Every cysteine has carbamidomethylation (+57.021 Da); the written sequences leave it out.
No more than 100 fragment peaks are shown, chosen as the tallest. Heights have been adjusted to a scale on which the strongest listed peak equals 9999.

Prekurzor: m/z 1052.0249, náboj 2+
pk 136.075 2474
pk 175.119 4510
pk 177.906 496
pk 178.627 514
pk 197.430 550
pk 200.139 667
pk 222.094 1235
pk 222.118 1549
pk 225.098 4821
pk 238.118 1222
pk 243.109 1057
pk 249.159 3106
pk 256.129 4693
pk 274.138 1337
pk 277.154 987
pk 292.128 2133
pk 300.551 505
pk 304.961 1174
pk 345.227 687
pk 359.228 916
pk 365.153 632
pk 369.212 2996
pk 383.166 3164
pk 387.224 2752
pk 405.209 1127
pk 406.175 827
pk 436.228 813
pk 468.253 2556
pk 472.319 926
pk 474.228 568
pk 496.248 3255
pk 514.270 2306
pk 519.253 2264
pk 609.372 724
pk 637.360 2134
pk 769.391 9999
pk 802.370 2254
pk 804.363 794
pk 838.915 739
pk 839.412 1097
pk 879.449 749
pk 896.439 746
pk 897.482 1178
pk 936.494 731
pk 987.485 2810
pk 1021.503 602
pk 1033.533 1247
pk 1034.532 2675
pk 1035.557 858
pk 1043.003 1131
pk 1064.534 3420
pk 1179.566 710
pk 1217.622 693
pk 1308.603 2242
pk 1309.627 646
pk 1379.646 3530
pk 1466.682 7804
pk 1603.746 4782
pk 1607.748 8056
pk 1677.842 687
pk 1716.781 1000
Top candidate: ATTLLHSAEDQNTYNVAVR - 99%
Modified residues: none
Calculated mass: 2102.0392 Da
Precursor error: -1.9 ppm
Intensity explained: 41%
Cleavages seen: 11 of 18
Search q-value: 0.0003
Protein's organism: Mus musculus
Neutral mass: 2102.035 Da
Residues the ladder does not order: A1-T3, N12-V16, A17-V18
Assignments: 175.119 is y1 | 345.227 is y3 | 936.494 is y8 | 1064.534 is y9 | 1179.566 is y10 | 1308.603 is y11 | 1379.646 is y12 | 1466.682 is y13 | 1603.746 is y14 | 802.370 is y14^2 | 274.138 is b3 | 387.224 is b4 | 637.360 is b6 | 256.129 is b3-18 | 369.212 is b4-18 | 1021.503 is b10-18 | 359.228 is a4 | 609.372 is a6 | 1043.003 is p-18^2 | 136.075 is immonium Y

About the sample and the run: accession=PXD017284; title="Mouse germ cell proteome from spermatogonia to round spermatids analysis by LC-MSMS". Sample from Mus musculus. Experimental condition: material: male germ cells; fraction: fraction 2. Digestion protease: trypsin. The mass spectrometer used was Q Exactive HF, with HCD as the fragmentation method.